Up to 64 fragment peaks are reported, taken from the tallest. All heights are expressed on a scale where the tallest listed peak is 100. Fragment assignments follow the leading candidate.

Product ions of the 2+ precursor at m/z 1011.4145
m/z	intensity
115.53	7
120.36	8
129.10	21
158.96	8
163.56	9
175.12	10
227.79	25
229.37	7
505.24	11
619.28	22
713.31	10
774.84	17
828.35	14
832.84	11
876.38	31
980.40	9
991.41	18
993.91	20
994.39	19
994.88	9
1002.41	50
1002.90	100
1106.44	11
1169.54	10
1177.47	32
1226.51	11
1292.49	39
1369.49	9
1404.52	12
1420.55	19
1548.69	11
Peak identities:
1002.90	precursor-NH3++
1002.41	precursor-H2O++
1292.49	y12
1177.47	y11
876.38	y8
619.28	y6
1420.55	y13
991.41	y9
774.84	y14++
828.35	b7-NH3
1106.44	y10
505.24	y5
713.31	b6-NH3
175.12	y1
Peptide candidates:
  QTEDKQDADDQENGSGER - 99%
Modifications: none | Error: -3.0 ppm | Intensity explained: 65% | Bonds covered: 10 of 17 | Organism: Mus musculus | Measured neutral mass: 2020.814 Da | Residues whose order the peaks leave open: Q1-D4, Q11-E12, G14-E17

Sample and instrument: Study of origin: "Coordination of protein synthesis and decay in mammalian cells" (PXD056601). Organism: Mus musculus. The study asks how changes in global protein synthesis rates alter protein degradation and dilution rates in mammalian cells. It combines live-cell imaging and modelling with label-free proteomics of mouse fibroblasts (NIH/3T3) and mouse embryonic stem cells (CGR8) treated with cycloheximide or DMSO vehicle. Proteins were cut into peptides with trypsin. Peptides were fragmented with HCD and the spectra were recorded on Orbitrap Exploris 480.